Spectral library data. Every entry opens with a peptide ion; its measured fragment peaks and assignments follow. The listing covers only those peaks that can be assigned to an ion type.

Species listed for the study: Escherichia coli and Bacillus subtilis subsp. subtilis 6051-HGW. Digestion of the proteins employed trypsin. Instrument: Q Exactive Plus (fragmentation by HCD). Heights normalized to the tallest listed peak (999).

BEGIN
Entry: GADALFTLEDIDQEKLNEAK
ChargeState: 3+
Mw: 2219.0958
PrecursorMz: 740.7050
| mass | RelativeIntensity | ion |
| ---: | ---: | ---: |
| 102.055 | 57 | imm E |
| 120.081 | 282 | imm F |
| 129.066 | 427 | b2 |
| 129.103 | 878 | y1-H2O |
| 130.086 | 250 | y1-NH3 |
| 147.113 | 363 | y1 |
| 157.134 | 144 | int(AL-CO) |
| 159.078 | 101 | int(AD-CO) |
| 185.129 | 55 | int(AL) |
| 187.072 | 213 | int(AD) |
| 187.144 | 286 | int(TL-CO) |
| 197.129 | 109 | int(TL-H2O) |
| 201.124 | 103 | y2-NH3 |
| 215.139 | 215 | int(TL) |
| 218.150 | 333 | y2 |
| 221.128 | 137 | int(FT-CO) |
| 226.082 | 330 | b3-H2O |
| 231.112 | 198 | int(FT-H2O) |
| 233.165 | 48 | int(LF-CO) |
| 243.133 | 59 | int(LE) |
| 244.093 | 999 | b3 |
| 249.123 | 208 | int(FT) |
| 261.160 | 52 | int(LF) |
| 287.135 | 351 | a4 |
| 300.156 | 141 | int(DAL) |
| 315.130 | 695 | b4 |
| 329.184 | 94 | y3-H2O |
| 344.198 | 253 | int(LFT-H2O) |
| 357.178 | 102 | int(IDQ) |
| 358.161 | 146 | int(LED) |
| 362.208 | 96 | int(LFT) |
| 400.218 | 266 | a5 |
| 428.214 | 256 | b5 |
| 459.211 | 161 | int(TLED) |
| 461.236 | 151 | y4 |
| 574.316 | 157 | y5 |
| 594.316 | 125 | y10 2+ |
| 651.828 | 154 | y11 2+ |
| 702.415 | 195 | y6 |
| 707.352 | 45 | y12-H2O 2+ |
| 707.845 | 49 | y12-NH3 2+ |
| 716.350 | 282 | y12 2+ |
| 772.898 | 308 | y13 2+ |
| 814.414 | 108 | y14-H2O 2+ |
| 823.418 | 414 | y14 2+ |
| 831.453 | 121 | y7 |
| 887.941 | 102 | y15-H2O 2+ |
| 896.950 | 565 | y15 2+ |
| 953.493 | 175 | y16 2+ |
| 959.514 | 137 | y8 |
| 1074.547 | 437 | y9 |
| 1187.627 | 175 | y10 |
| 1302.660 | 327 | y11 |
| 1431.687 | 225 | y12 |
END
Chance of being right: 99%

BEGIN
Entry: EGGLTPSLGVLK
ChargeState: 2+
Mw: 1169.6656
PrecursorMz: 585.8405
| mass | RelativeIntensity | ion |
| ---: | ---: | ---: |
| 84.045 | 126 | imm E-H2O |
| 84.081 | 111 | imm K-NH3 |
| 86.097 | 999 | imm L/I |
| 102.056 | 177 | a1 |
| 129.103 | 58 | y1-H2O |
| 130.087 | 54 | y1-NH3 |
| 143.118 | 112 | int(GL-CO) |
| 147.113 | 136 | y1 |
| 159.077 | 36 | a2 |
| 169.061 | 116 | b2-H2O |
| 171.113 | 29 | int(GL) |
| 185.165 | 54 | int(VL-CO) |
| 187.071 | 49 | b2 |
| 197.129 | 112 | int(LT-H2O) |
| 213.160 | 61 | int(VL) |
| 215.139 | 132 | int(LT) |
| 228.135 | 59 | int(GGL) |
| 244.093 | 167 | b3 |
| 260.197 | 53 | y2 |
| 272.159 | 33 | int(GLT) |
| 298.178 | 32 | int(PSL) |
| 329.182 | 130 | int(GGLT) |
| 339.166 | 95 | b4-H2O |
| 357.231 | 131 | y7 2+ |
| 407.754 | 33 | y8 2+ |
| 416.286 | 53 | y4 |
| 440.212 | 292 | b5-H2O |
| 454.264 | 107 | int(PSLGV) |
| 529.372 | 51 | y5 |
| 576.829 | 43 | p-H2O 2+ |
| 616.398 | 57 | y6 |
| 695.443 | 35 | y7-H2O |
| 713.455 | 919 | y7 |
| 814.506 | 275 | y8 |
END
Chance of being right: 99%

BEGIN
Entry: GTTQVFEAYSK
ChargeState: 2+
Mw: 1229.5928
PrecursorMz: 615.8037
| mass | RelativeIntensity | ion |
| ---: | ---: | ---: |
| 101.071 | 173 | imm Q |
| 102.055 | 32 | imm E |
| 120.081 | 65 | imm F |
| 129.102 | 120 | y1-H2O |
| 130.086 | 35 | y1-NH3 |
| 131.082 | 145 | a2 |
| 136.076 | 86 | imm Y |
| 141.066 | 68 | b2-H2O |
| 147.113 | 134 | y1 |
| 159.076 | 159 | b2 |
| 200.139 | 74 | int(QV-CO) |
| 212.103 | 194 | int(TQ-H2O) |
| 216.135 | 80 | y2-H2O |
| 228.134 | 68 | int(QV) |
| 230.113 | 487 | int(TQ) |
| 234.144 | 303 | y2 |
| 242.113 | 251 | b3-H2O |
| 277.119 | 71 | int(FE) |
| 311.171 | 75 | int(TQV-H2O) |
| 329.183 | 56 | int(TQV) |
| 348.154 | 115 | int(FEA) |
| 370.173 | 72 | b4-H2O |
| 372.681 | 68 | y6 2+ |
| 397.209 | 181 | y3 |
| 447.224 | 21 | int(VFEA) |
| 468.244 | 302 | y4 |
| 477.241 | 125 | y8-H2O 2+ |
| 487.249 | 24 | b5 |
| 511.219 | 22 | int(FEAY) |
| 527.765 | 171 | y9-H2O 2+ |
| 528.254 | 63 | y9-NH3 2+ |
| 597.286 | 230 | y5 |
| 744.355 | 999 | y6 |
| 843.424 | 759 | y7 |
| 971.479 | 174 | y8 |
| 1072.522 | 70 | y9 |
END
Chance of being right: 99%